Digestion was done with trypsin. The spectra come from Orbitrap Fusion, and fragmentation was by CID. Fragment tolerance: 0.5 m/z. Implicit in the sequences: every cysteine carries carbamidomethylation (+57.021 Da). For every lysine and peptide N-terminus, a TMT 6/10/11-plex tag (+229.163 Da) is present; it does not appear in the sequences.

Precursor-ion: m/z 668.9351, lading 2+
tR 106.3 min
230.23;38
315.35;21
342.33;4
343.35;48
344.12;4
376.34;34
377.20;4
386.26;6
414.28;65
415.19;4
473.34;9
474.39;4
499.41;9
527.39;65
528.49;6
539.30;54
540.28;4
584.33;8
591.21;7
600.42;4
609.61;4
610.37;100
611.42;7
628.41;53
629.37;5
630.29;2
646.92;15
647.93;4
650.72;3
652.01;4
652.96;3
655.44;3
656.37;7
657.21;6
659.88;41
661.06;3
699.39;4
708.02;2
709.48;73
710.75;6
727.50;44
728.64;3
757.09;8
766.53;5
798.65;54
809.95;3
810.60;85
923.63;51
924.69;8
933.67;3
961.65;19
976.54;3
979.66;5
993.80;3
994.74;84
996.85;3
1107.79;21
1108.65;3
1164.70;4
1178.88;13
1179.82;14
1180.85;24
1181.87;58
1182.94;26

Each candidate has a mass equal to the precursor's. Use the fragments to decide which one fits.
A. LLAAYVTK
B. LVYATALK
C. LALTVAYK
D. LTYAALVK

Candidate C, LALTVAYK. Matched b and y fragment ions: 6 for A, 5 for B, 14 for C and 5 for D.

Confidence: very high, 99%
Explained peaks:
315.35	a1
343.35	b1
376.34	y1
377.20	y1 iso1
386.26	a2
414.28	b2
415.19	b2 iso1
499.41	a3
527.39	b3
528.49	b3 iso1
539.30	y2
540.28	y2 iso1
600.42	a4
610.37	y3
611.42	y3 iso1
628.41	b4
629.37	b4 iso1
659.88	prec-18^2+
709.48	y4
727.50	b5
728.64	b5 iso1
798.65	b6
810.60	y5
923.63	y6
924.69	y6 iso1
933.67	a7
961.65	b7
994.74	y7